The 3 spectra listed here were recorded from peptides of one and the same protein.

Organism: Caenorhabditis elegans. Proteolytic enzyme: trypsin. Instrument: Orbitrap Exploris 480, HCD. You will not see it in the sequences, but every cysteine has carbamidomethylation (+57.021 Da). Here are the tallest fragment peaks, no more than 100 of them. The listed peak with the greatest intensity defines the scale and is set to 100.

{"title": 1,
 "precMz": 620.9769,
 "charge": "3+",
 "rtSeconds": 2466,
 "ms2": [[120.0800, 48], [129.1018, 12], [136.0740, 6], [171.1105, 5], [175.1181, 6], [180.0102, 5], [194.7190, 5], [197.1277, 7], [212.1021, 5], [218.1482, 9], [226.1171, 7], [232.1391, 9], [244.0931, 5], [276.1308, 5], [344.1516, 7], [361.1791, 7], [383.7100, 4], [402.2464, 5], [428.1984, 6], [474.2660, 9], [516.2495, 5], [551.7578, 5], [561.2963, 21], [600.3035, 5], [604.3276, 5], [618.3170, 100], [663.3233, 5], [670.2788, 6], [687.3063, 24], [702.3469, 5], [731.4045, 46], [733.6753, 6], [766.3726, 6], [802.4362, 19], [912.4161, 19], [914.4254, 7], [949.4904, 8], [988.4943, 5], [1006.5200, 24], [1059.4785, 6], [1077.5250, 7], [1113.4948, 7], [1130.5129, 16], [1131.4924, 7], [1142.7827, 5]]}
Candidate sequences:
  DKSNQNPAGFALGSIEGR - firm, 98%
Annotation:
y6	618.3170
imm F	120.0800
y7	731.4045
y10	1006.5200
b6	687.3063
y5	561.2963
b9	912.4161
y8	802.4362
b11	1130.5129
y2	232.1391
y4	474.2660
y9	949.4904
b6^2	344.1516
y3	361.1791
b2-18	226.1171
b11-17	1113.4948
y1	175.1181
b10	1059.4785
b8^2	428.1984
b6-17	670.2788
int(LG)	171.1105
int(NP)	212.1021
y6-18	600.3035
int(AGF)	276.1308

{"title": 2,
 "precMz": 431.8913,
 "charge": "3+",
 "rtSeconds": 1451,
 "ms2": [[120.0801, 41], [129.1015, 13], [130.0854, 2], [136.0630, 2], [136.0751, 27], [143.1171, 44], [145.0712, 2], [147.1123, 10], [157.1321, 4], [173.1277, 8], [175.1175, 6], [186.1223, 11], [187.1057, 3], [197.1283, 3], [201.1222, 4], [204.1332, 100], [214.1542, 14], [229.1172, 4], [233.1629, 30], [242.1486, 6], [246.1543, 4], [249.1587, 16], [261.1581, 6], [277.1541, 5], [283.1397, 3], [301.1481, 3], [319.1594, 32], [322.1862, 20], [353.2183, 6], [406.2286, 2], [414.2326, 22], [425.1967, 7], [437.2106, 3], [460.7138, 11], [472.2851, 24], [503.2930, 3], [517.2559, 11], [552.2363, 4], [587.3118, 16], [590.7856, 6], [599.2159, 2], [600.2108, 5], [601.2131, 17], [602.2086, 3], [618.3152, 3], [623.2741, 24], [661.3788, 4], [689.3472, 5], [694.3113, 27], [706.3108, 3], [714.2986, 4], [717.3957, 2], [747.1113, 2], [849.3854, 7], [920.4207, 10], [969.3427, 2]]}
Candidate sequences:
  IFIACADKEAR - firm, 99%
Annotation:
imm F	120.0801
a2	233.1629
y8^2	460.7138
y9^2	517.2559
y8	920.4207
y7	849.3854
y7^2	425.1967
b2	261.1581
y10^2	590.7856
y1	175.1175
y6	689.3472
y2	246.1543
y5-17^2	301.1481
y5	618.3152
y4	503.2930

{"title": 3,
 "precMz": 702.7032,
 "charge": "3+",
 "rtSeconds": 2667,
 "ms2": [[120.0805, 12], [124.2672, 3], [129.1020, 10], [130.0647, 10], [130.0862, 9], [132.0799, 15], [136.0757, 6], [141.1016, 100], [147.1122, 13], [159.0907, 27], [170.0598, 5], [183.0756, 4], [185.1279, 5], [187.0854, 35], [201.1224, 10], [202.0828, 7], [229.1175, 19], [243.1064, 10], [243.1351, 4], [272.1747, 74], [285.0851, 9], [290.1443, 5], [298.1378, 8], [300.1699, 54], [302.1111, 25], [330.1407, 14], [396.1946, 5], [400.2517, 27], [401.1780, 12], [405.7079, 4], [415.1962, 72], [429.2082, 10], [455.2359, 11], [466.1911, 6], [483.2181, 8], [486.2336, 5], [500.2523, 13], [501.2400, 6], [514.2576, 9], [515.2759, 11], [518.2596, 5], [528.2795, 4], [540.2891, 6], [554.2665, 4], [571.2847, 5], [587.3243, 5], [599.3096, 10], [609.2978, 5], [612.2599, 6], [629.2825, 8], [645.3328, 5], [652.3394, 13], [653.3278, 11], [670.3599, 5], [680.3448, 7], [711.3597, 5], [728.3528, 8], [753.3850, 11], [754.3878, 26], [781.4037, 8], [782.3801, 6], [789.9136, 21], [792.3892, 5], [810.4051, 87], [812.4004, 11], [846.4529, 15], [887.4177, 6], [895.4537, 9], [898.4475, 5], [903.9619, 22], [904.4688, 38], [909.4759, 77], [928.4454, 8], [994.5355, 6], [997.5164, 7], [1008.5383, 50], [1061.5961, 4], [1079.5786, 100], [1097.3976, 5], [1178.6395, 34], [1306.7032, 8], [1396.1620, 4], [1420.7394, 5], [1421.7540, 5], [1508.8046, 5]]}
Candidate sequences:
  LWDLASNQVAVVGTHDGPVK - firm, 99%
Annotation:
y11	1079.5786
y8	810.4051
y9	909.4759
a2	272.1747
b3	415.1962
b2	300.1699
y10	1008.5383
y18^2 13C	904.4688
y12	1178.6395
y4	400.2517
imm W	159.0907
y15^2	754.3878
int(WD)	302.1111
y18^2	903.9619
y16^2	789.9136
int(DL)	229.1175
y17^2	846.4529
int(SNQ)	330.1407
y1	147.1122
y6	652.3394
int(ASNQ)	401.1780
y7	753.3850
y9^2	455.2359
y5	515.2759
int(NQ)	243.1064
int(DL-28)	201.1224
y1-18	129.1020
int(SNQV)	429.2082
b5	599.3096
y1-17	130.0862
y18-17^2	895.4537
y13	1306.7032
b8	928.4454
y16-17^2	781.4037
int(SN)	202.0828
b7-18	782.3801
y11^2	540.2891
y14 13C	1421.7540
y13-17^2	645.3328
int(WDLA)	486.2336
y8-18	792.3892
y14	1420.7394
int(LA)	185.1279
b4	528.2795
y8^2	405.7079

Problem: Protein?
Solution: mRNA export factor rae-1 (rae-1, Q93454).

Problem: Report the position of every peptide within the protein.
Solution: IFIACADKEAR (104-114), LWDLASNQVAVVGTHDGPVK (115-134), DKSNQNPAGFALGSIEGR (229-246).

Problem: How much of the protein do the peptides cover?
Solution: 49 of its 373 residues (13%).